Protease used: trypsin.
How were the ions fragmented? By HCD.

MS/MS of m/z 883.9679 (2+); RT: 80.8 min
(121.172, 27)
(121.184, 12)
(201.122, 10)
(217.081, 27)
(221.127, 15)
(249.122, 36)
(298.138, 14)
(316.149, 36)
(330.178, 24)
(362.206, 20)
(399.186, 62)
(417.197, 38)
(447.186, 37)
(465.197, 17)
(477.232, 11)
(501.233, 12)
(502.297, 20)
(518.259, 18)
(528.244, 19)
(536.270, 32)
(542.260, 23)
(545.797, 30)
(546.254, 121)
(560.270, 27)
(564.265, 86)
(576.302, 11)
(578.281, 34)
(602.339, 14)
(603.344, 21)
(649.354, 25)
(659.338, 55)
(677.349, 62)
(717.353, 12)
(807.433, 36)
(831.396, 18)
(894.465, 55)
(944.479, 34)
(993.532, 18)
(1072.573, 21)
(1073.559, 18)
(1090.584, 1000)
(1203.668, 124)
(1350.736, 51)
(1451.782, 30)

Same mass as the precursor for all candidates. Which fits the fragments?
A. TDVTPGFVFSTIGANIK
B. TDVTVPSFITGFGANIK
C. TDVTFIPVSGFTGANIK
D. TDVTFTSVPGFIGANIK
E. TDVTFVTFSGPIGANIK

Option: C; peptide: TDVTFIPVSGFTGANIK. b and y ions with a match: 6 for A, 8 for B, 16 for C, 9 for D and 9 for E.

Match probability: 99%
Peak annotations:
201.122: int(VT)
217.081: b2
221.127: int(TF-CO)
249.122: int(TF)
298.138: b3-H2O
316.149: b3
362.206: int(TFI)
399.186: b4-H2O
417.197: b4
502.297: y5
536.270: a5
545.797: y11++
546.254: b5-H2O
564.265: b5
602.339: y12++
603.344: y6
649.354: a6
659.338: b6-H2O
677.349: b6
807.433: y8
894.465: y9
993.532: y10
1072.573: y11-H2O
1073.559: y11-NH3
1090.584: y11
1203.668: y12
1350.736: y13
1451.782: y14